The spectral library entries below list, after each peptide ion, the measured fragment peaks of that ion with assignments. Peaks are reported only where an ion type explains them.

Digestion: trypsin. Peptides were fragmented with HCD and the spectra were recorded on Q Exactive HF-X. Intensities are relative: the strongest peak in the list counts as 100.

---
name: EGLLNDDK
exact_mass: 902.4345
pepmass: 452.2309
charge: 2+
mz: [774.404, 717.387, 604.301, 587.279, 491.216, 474.189, 458.194, 377.172, 282.149, 262.143, 187.074, 169.063, 147.115, 130.088, 129.104, 102.057]
height: [9, 11, 76, 13, 100, 24, 6, 28, 9, 52, 17, 19, 62, 27, 64, 15]
assignment: ["y7", "y6", "y5", "y5-NH3", "y4", "y4-NH3", "int(LNDD)", "y3", "b3-H2O", "y2", "b2", "b2-H2O", "y1", "y1-NH3", "y1-H2O", "a1"]
Match confidence: 99%

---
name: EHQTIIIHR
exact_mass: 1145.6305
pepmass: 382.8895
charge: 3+
mz: [651.439, 609.303, 591.296, 538.353, 496.219, 478.211, 425.268, 408.241, 395.172, 377.211, 377.161, 376.883, 339.875, 312.182, 295.155, 269.680, 267.112, 266.129, 249.101, 239.117, 227.180, 213.138, 199.184, 175.121, 158.095, 156.595, 110.073, 102.057]
height: [5, 9, 22, 60, 27, 36, 100, 5, 17, 4, 12, 7, 4, 55, 7, 11, 19, 4, 17, 8, 4, 10, 12, 47, 5, 5, 19, 7]
assignment: ["y5", "b5", "b5-H2O", "y4", "b4", "b4-H2O", "y3", "y3-NH3", "b3", "p-NH3^3+", "b3-H2O", "p-H2O^3+", "y8^3+", "y2", "y2-NH3", "y4^2+", "b2", "int(HQ)", "b2-H2O", "a2", "int(II)", "y3^2+", "int(II-CO)", "y1", "y1-NH3", "y2^2+", "immonium H", "a1"]
Match confidence: 99%

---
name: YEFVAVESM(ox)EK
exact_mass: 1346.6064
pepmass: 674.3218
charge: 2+
mz: [1055.523, 991.523, 809.381, 745.381, 738.342, 639.273, 510.229, 440.188, 293.117, 265.122, 147.115, 136.078, 130.088, 129.104, 120.083, 102.057]
height: [26, 14, 57, 25, 23, 21, 16, 39, 100, 63, 42, 63, 17, 67, 28, 12]
assignment: ["y9", "y9-CH4SO", "y7", "y7-CH4SO", "y6", "y5", "y4", "b3", "b2", "a2", "y1", "immonium Y", "y1-NH3", "y1-H2O", "immonium F", "immonium E"]
Match confidence: 99%

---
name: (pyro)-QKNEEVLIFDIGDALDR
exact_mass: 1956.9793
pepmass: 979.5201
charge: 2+
mz: [1346.757, 1247.686, 1134.595, 1021.507, 970.513, 937.514, 874.439, 824.426, 759.410, 711.347, 646.325, 612.268, 511.260, 489.279, 483.225, 474.272, 373.141, 244.096, 240.138, 175.121, 120.082]
height: [22, 61, 57, 100, 14, 16, 31, 30, 35, 28, 26, 18, 11, 15, 14, 23, 13, 11, 12, 35, 22]
assignment: ["y12", "y11", "y10", "y9", "p-H2O^2+", "b8", "y8", "b7", "y7", "b6", "y6", "b5", "y9^2+", "int(LIFD)", "b4", "y4", "int(NEE)", "int(GDA)", "b2", "y1", "immonium F"]
Match confidence: 90%

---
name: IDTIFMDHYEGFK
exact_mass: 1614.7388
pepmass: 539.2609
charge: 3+
mz: [1173.519, 1026.447, 895.405, 780.376, 751.845, 742.840, 694.335, 643.808, 643.315, 587.263, 513.727, 480.253, 477.237, 448.206, 390.692, 351.208, 330.171, 312.160, 261.161, 233.168, 229.121, 217.085, 215.142, 201.126, 197.131, 189.090, 187.147, 147.115, 136.078, 130.088, 129.104, 120.083, 110.073, 104.054]
height: [69, 41, 32, 27, 20, 13, 16, 20, 23, 73, 16, 12, 9, 9, 10, 20, 28, 46, 17, 29, 74, 23, 35, 91, 24, 11, 100, 41, 16, 21, 41, 74, 21, 12]
assignment: ["y9", "y8", "y7", "y6", "y12^2+", "y12-H2O^2+", "y11^2+", "y10^2+", "y5", "y9^2+", "y8^2+", "y4", "int(DTIF)", "y7^2+", "y6^2+", "y3", "b3", "b3-H2O", "int(IF)", "int(IF-CO)", "b2", "int(DT)", "int(TI)", "a2", "int(TI-H2O)", "int(DT-CO)", "int(TI-CO)", "y1", "immonium Y", "y1-NH3", "y1-H2O", "immonium F", "immonium H", "immonium M"]
Match confidence: 99%

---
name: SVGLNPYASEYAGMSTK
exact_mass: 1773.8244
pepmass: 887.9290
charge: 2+
mz: [1588.764, 1418.643, 1304.600, 1207.548, 1044.481, 973.442, 879.417, 757.365, 709.827, 652.805, 594.302, 523.261, 471.263, 454.237, 453.253, 443.269, 375.172, 357.218, 339.208, 335.196, 332.164, 329.223, 285.160, 261.128, 248.164, 244.133, 235.111, 233.131, 228.138, 187.111, 171.115, 159.115, 147.115, 143.120, 136.077, 129.104]
height: [4, 22, 100, 11, 27, 29, 4, 11, 6, 23, 12, 14, 11, 9, 9, 5, 4, 14, 4, 10, 5, 20, 21, 5, 3, 47, 5, 6, 6, 19, 13, 22, 7, 13, 6, 6]
assignment: ["y15", "y13", "y12", "y11", "y10", "y9", "p-NH3^2+", "y7", "y13^2+", "y12^2+", "y6", "y5", "b5", "b5-NH3", "b5-H2O", "a5", "int(NPY)", "b4", "b4-H2O", "y3", "int(PYA)", "a4", "int(GLN)", "int(PY)", "y2", "b3", "int(YA)", "int(PY-CO)", "int(LN)", "b2", "int(GL)", "a2", "y1", "int(GL-CO)", "immonium Y", "y1-H2O"]
Match confidence: 99%